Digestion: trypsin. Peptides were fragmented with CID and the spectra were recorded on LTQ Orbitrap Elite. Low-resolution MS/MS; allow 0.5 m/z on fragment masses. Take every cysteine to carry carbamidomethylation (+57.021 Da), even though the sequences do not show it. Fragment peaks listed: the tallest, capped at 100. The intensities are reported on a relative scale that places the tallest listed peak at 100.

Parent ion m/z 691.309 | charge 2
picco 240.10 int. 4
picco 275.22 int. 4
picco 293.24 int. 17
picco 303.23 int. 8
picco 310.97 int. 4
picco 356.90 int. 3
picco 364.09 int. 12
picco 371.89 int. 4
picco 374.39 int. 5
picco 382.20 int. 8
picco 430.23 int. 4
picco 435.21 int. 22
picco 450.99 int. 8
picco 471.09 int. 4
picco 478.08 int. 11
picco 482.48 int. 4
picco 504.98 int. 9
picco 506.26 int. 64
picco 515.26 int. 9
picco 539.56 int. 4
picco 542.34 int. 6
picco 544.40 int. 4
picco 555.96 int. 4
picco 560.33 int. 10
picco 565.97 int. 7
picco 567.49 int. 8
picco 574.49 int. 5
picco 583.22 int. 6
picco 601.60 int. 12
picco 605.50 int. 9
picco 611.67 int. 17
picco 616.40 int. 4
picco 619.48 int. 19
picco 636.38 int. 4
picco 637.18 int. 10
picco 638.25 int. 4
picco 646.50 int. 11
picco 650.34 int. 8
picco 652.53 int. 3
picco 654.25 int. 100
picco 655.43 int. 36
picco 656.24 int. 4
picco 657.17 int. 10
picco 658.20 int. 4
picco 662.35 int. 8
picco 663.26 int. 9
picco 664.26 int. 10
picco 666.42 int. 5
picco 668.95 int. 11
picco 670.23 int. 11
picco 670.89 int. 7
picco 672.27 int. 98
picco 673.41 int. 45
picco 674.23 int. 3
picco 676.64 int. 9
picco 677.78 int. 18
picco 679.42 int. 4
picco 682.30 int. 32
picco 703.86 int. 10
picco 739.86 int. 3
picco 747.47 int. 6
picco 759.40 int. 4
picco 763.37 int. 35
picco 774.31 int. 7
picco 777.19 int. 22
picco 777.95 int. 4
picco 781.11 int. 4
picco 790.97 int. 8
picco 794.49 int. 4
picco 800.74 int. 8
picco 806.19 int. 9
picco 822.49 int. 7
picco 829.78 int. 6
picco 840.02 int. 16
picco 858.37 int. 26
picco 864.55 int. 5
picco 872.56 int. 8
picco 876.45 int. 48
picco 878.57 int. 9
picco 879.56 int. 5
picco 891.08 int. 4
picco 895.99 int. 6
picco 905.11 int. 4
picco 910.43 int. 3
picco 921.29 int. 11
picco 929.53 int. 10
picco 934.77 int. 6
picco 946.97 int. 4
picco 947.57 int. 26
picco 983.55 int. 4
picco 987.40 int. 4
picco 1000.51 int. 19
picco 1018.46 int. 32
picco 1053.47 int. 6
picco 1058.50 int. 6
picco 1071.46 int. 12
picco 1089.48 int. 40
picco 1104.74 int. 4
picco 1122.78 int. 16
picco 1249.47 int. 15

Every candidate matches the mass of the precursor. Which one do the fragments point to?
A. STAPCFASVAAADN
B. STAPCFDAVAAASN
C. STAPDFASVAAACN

C.

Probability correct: 0.99
Identified fragments:
y2-H2O: 275.22
y2: 293.24
y3: 364.09
y4: 435.21
y5: 506.26
y6: 605.50
b6: 619.48
b7-H2O: 672.27
b7-H2O iso1: 673.41
parent-H2O^2: 682.30
b8-H2O: 759.40
y8: 763.37
b8: 777.19
b9-H2O: 858.37
b9: 876.45
y9: 910.43
b10-H2O: 929.53
b10: 947.57
b11-H2O: 1000.51
b11: 1018.46
b12-H2O: 1071.46
b12: 1089.48
b13: 1249.47